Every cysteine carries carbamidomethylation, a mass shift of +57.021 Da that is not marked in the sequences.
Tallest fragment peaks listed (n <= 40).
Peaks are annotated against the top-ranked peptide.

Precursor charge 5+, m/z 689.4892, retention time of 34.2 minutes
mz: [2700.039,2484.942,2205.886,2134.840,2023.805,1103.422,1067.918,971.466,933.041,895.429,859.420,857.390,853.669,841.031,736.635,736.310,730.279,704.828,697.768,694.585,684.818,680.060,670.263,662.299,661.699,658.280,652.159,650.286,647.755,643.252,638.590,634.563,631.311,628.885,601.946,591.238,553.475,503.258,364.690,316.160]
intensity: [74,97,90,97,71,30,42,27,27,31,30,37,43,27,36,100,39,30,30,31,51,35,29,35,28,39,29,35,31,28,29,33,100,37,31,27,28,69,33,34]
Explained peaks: 503.258 y(4); 631.311 y(5) +Q; 316.160 y(5) 2+; 859.420 y(7) +DL; 658.280 b(11) 2+; 2134.840 b(17); 1067.918 b(17) 2+; 2205.886 b(18) +A; 2700.039 b(22)
Suggested sequence: GHCDRYPVCVACHSCFQAYDTDLQEQAR
Reliability: 90%
Modified residues: only the fixed ones
Formula: C142H211N45O48S4
Monoisotopic mass: 3442.4336 Da
Bond coverage: 7 of 27
Source protein: Laminin subunit beta-3 (Lamb3, Q61087)
Stretches of unproven order: G1-A11, C12-Q17, Y19-T21, E25-R28

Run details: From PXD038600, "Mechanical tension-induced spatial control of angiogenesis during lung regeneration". Derived from Mus musculus. Experimental condition: strain: C57BL/6; material: lung; extract: extracellular matrix. The proteins underwent trypsin digestion. The instrument was Q Exactive HF.